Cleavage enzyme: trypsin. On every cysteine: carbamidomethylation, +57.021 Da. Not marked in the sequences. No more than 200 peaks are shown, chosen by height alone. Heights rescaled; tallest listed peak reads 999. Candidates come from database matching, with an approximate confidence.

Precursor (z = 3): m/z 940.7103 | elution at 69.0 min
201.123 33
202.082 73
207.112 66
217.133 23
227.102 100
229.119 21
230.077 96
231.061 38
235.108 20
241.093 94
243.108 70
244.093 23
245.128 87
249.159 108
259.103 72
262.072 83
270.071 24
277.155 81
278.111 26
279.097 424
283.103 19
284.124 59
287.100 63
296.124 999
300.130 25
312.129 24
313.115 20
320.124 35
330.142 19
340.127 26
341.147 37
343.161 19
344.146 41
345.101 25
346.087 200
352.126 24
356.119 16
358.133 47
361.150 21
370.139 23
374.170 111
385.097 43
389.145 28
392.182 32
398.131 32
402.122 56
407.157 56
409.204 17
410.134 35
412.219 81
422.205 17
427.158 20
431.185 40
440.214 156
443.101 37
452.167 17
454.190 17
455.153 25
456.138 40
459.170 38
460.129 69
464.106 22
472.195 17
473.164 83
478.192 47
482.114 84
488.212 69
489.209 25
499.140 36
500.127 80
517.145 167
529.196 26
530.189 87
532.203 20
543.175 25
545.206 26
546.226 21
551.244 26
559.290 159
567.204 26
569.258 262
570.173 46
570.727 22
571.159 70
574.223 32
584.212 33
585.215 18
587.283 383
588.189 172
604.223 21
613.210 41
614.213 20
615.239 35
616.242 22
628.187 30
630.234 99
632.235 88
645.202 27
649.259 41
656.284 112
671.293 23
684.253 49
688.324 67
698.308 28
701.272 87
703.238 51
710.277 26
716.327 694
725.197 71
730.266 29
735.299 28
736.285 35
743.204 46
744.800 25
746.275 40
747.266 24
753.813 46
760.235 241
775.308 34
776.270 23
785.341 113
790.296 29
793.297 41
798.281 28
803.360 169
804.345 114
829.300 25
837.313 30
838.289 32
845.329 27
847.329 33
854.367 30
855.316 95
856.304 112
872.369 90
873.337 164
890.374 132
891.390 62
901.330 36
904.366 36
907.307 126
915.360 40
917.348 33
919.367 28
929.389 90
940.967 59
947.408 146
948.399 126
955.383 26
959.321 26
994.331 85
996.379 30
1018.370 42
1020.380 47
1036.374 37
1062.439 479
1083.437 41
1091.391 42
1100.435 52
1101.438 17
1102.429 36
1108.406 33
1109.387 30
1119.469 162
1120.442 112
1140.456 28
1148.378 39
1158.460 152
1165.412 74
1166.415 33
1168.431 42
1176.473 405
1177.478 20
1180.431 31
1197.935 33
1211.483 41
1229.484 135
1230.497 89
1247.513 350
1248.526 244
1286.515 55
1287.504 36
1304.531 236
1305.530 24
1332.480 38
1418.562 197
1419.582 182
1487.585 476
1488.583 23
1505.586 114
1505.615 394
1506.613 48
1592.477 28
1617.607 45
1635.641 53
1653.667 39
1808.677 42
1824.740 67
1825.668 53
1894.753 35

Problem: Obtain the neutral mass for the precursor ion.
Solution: Computed: 2819.109 Da. Method: (m/z − 1.00728) × 3.

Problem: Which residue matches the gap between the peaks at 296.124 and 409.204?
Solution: Observed 113.080, residue mass 113.084, matched to leucine or isoleucine (L/I).

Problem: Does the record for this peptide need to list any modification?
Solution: Yes. Present: deamidation on N11.

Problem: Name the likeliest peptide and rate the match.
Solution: FPEGGVESSGN(deam)GGAGNSFGDAGNDDDLYN, 0.95

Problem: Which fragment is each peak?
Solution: 201.123 is internal VE-CO; 202.082 is internal NS; 207.112 is internal SF-CO; 217.133 is a2; 227.102 is internal PE; 229.119 is internal VE; 230.077 is internal ND; 231.061 is internal DD; 235.108 is internal SF; 241.093 is internal GNS-H2O; 243.108 is internal AGN; 244.093 is internal EGG; 245.128 is b2; 249.159 is internal LY-CO; 259.103 is internal GNS; 277.155 is internal LY; 278.111 is y2-H2O; 279.097 is y2-NH3; 284.124 is internal PEG; 287.100 is internal GND; 296.124 is y2; 300.130 is internal GAGN; 320.124 is internal FGD; 330.142 is internal AGNS; 341.147 is internal PEGG; 343.161 is internal EGGV; 344.146 is internal DDL; 345.101 is internal NDD; 346.087 is internal DDD; 358.133 is internal DAGN; 374.170 is b3; 392.182 is y3-NH3; 402.122 is internal GNDD; 407.157 is internal SFGD; 409.204 is y3; 431.185 is b4; 440.214 is internal PEGGV; 459.170 is internal DDDL; 460.129 is internal NDDD; 488.212 is b5; 559.290 is a6; 569.258 is internal PEGGVE; 587.283 is b6; 688.324 is a7; 698.308 is b7-H2O; 716.327 is b7; 736.285 is y6-H2O; 785.341 is b8-H2O; 803.360 is b8; 872.369 is b9-H2O; 890.374 is b9; 929.389 is b10-H2O; 947.408 is b10; 996.379 is y9; 1062.439 is b11; 1102.429 is b12-NH3; 1119.469 is b12; 1158.460 is b13-H2O; 1168.431 is y11; 1176.473 is b13; 1177.478 is b13 iso1; 1229.484 is b14-H2O; 1230.497 is b14-H2O iso1; 1247.513 is b14; 1248.526 is b14 iso1; 1286.515 is b15-H2O; 1304.531 is b15; 1305.530 is b15 iso1; 1418.562 is b16; 1487.585 is b17-H2O; 1488.583 is b17-H2O iso1; 1505.615 is b17; 1506.613 is b17 iso1; 1635.641 is b18-NH3; 1824.740 is b20

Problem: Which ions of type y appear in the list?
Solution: y2, y3, y9 and y11.

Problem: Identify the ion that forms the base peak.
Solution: Ion y2 is the peak at m/z 296.124: the last 2 residues (YN), charge 1+.